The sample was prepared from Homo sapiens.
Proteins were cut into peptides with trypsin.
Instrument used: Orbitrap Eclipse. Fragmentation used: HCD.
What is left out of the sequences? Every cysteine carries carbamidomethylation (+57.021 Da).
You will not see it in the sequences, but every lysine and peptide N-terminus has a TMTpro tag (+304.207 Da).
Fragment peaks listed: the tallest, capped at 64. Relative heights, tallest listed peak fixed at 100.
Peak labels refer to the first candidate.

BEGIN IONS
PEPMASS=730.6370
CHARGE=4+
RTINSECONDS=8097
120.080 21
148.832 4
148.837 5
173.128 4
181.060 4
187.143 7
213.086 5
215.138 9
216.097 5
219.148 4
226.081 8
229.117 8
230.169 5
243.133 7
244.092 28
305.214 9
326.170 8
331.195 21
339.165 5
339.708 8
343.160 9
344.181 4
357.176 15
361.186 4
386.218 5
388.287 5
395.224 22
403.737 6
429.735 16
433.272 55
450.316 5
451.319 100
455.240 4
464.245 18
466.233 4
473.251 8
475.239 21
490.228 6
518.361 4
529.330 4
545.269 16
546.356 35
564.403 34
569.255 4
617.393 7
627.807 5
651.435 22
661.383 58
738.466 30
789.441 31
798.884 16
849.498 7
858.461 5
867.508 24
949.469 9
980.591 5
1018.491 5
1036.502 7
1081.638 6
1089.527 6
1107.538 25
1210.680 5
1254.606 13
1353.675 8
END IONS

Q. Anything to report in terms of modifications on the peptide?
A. No, there is none to report.

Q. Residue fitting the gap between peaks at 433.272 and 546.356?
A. Observed difference: 113.084. Matching residue: leucine or isoleucine (L/I). Residue mass: 113.084.

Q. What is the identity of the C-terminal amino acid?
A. Lysine, written K.

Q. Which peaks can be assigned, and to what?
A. 451.32 y1, 564.40 y2, 651.44 y3, 738.47 y4, 867.51 y5, 980.59 y6, 1081.64 y7, 1210.68 y8, 433.27 b1, 546.36 b2, 661.38 b3, 789.44 b4, 949.47 b5, 1036.50 b6, 1107.54 b7, 1254.61 b8, 1353.68 b9, 849.50 y5-H2O, 529.33 b2-NH3, 1018.49 b6-H2O, 1089.53 b7-H2O, 518.36 a2, 187.14 int. TI-CO, 215.14 int. TI, 216.10 int. DQ-CO, 229.12 int. LD, 243.13 int. EI, 244.09 int. DQ, 326.17 int. IET-H2O, 343.16 int. VNE, 344.18 int. IET, 357.18 int. LDQ, 361.19 int. FVN, 490.23 int. FVNE, 120.08 imm. F, 305.21 cleaved tag

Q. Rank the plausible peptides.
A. QLDQCSAFVNEIETIESSLK (prob. 0.99)

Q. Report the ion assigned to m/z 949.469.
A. The signal at m/z 949.469 corresponds to b5, namely the first 5 residues (QLDQC), charge 1+.